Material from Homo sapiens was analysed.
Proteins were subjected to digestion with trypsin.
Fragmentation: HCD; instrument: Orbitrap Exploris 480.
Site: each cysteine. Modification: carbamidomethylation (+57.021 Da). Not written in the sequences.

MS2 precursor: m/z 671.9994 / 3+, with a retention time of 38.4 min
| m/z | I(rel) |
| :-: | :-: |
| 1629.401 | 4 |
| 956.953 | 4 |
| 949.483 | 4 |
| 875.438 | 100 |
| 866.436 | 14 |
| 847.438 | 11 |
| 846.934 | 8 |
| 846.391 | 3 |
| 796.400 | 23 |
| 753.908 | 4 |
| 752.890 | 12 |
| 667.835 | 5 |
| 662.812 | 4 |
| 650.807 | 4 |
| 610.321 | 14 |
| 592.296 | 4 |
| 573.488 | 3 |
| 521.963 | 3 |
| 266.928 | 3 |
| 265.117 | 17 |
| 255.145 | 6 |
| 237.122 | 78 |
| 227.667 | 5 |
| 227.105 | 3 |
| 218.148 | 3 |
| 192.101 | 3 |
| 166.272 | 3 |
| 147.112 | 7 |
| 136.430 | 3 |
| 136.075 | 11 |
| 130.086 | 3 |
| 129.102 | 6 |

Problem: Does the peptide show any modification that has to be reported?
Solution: Nope.

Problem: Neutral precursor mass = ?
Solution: First m/z − 1.00728, then × 3: 2012.976 Da.

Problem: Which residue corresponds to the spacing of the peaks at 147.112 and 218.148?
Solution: With a residue mass of 71.037, alanine (A) matches the gap of 71.036.

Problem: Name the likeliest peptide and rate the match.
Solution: TYGTSGLDNRPLFGETSAK
How sure: almost certain

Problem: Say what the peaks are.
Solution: y17²⁺ = 875.44; a2 = 237.12; y15²⁺ = 796.40; b2 = 265.12; y17-H2O²⁺ = 866.44; y11²⁺ = 610.32; y14²⁺ = 752.89; y16²⁺ 13C = 847.44; immonium Y = 136.08; y16²⁺ = 846.93; y1 = 147.11; y1-H2O = 129.10; y12²⁺ = 667.84; y18²⁺ = 956.95; y9 = 949.48; y6 = 592.30; b16-H2O²⁺ = 846.39; y1-NH3 = 130.09; y2 = 218.15

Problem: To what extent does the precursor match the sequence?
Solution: Calc. m/z 672.0007, error -2.0 ppm.

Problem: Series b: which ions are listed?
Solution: b2.